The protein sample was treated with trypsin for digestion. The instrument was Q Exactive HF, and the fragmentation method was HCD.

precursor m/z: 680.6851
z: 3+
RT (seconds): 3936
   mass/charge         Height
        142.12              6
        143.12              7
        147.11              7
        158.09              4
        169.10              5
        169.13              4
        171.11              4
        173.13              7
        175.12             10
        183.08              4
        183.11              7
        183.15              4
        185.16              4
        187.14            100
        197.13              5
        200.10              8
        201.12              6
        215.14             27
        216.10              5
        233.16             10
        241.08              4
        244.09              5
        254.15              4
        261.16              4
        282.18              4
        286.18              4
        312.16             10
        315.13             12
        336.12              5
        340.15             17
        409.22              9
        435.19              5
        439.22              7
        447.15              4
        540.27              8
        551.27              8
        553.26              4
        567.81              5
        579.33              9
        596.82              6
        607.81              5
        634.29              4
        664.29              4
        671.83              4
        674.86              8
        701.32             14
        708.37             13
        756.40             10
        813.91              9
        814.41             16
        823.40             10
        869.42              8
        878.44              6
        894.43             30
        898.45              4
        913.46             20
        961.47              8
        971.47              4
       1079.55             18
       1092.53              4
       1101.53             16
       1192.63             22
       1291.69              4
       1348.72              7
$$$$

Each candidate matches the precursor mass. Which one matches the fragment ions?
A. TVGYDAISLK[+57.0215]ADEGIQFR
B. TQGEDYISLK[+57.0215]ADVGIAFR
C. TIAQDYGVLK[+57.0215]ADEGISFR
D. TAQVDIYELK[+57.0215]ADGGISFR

TIAQDYGVLK[+57.0215]ADEGISFR, option C. Ion types: b and y; matched: 2 for A, 1 for B, 18 for C and 3 for D.

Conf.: 90%
Annotated peaks: 143.12 = int. GI-28 | 158.09 = y1-17 | 171.11 = int. GI | 173.13 = int. IS-28 | 175.12 = y1 | 183.11 = int. IS-18 | 187.14 = a2 | 197.13 = b2-18 | 200.10 = int. AQ | 201.12 = int. IS | 215.14 = b2 | 216.10 = int. QD-28 | 244.09 = int. QD | 286.18 = b3 | 315.13 = int. AQD | 336.12 = int. DYG | 409.22 = y3 | 540.27 = y9^2 | 579.33 = y5 | 596.82 = y10^2 | 674.86 = y12^2 | 708.37 = y6 | 756.40 = y13^2 | 813.91 = y14^2 | 814.41 = y14^2 isotope | 823.40 = y7 | 869.42 = y15-17^2 | 894.43 = y8 | 913.46 = y16^2 | 961.47 = y17-17^2 | 1079.55 = y9 | 1192.63 = y10 | 1291.69 = y11 | 1348.72 = y12